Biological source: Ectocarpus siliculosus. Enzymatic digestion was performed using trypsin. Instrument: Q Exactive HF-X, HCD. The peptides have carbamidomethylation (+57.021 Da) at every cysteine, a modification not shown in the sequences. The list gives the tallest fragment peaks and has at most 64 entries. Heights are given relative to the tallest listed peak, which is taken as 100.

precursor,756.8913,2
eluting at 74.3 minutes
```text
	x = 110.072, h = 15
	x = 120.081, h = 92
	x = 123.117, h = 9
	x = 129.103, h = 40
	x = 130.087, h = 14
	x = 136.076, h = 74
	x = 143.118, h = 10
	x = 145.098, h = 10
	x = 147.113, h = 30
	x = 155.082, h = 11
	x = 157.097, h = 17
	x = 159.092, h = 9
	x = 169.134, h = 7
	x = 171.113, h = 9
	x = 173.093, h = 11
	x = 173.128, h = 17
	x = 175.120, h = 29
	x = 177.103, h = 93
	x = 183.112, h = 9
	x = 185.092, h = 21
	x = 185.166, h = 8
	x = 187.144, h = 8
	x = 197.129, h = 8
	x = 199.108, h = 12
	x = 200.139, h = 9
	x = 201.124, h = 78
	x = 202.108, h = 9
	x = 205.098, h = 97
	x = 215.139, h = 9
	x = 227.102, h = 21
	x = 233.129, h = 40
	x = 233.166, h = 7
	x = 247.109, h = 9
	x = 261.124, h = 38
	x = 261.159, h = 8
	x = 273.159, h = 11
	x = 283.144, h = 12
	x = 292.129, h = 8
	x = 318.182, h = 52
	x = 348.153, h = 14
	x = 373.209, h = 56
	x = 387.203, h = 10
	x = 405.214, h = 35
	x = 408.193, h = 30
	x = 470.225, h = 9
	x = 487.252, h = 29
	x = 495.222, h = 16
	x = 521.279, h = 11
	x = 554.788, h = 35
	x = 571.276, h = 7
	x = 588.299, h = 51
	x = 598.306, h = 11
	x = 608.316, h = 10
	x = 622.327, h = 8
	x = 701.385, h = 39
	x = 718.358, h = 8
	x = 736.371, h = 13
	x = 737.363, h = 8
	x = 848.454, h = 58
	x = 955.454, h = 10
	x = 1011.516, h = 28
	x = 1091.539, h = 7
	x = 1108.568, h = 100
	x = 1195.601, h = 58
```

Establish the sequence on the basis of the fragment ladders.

From precursor m/z 756.8913 and charge 2+, the neutral mass comes to 1511.768 Da.

The y ions, taken from the C-terminus, build up from water plus a proton (19.018):
y1 147.113: +128.095 = K
y3 373.209: +226.096 = perhaps E + P (order unknown)
y4 487.252: +114.043 = N
y5 588.299: +101.047 = T
y6 701.385: +113.086 = L/I
y7 848.454: +147.069 = F
y8 1011.516: +163.062 = Y
y9 1108.568: +97.052 = P
y10 1195.601: +87.033 = S
End of the y ladder to MH+: 317.17 = an unassigned stretch

From the N-terminus, the b series, with one proton (1.007) as its origin:
b2 205.098: +204.091 = perhaps F + G (order unknown)
b3 318.182: +113.084 = L/I
b4 405.214: +87.032 = S

What the steps support is <204.091>LSPYFLTN<226.096>K; they leave the rest open. Each L may be isoleucine.

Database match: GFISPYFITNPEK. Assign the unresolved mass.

Gap 204.091 -> GF (204.090)
Gap 226.096 -> PE (226.095)
Peptide mass: 1511.766 Da (calculated).

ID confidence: 99%
Marked peaks:
y1: 147.113
y3: 373.209
y4: 487.252
y5: 588.299
y6: 701.385
y7: 848.454
y8: 1011.516
y9: 1108.568
y9^2+: 554.788
y10: 1195.601
y10^2+: 598.306
b2: 205.098
b3: 318.182
b4: 405.214
y1-H2O: 129.103
y1-NH3: 130.087
y4-NH3: 470.225
y5-NH3: 571.276
y9-NH3: 1091.539
b4-H2O: 387.203
a2: 177.103
int. SP-CO: 157.097
int. IS-CO: 173.128
int. IS-H2O: 183.112
int. SP: 185.092
int. IT-CO: 187.144
int. IT-H2O: 197.129
int. PE-CO: 199.108
int. IS: 201.124
int. IT: 215.139
int. PE: 227.102
int. PY-CO: 233.129
int. FI-CO: 233.166
int. PY: 261.124
int. FI: 261.159
int. SPY: 348.153
int. PYF: 408.193
int. SPYF: 495.222
int. PYFI: 521.279
int. PYFIT: 622.327
int. PYFITN: 736.371
imm F: 120.081
imm Y: 136.076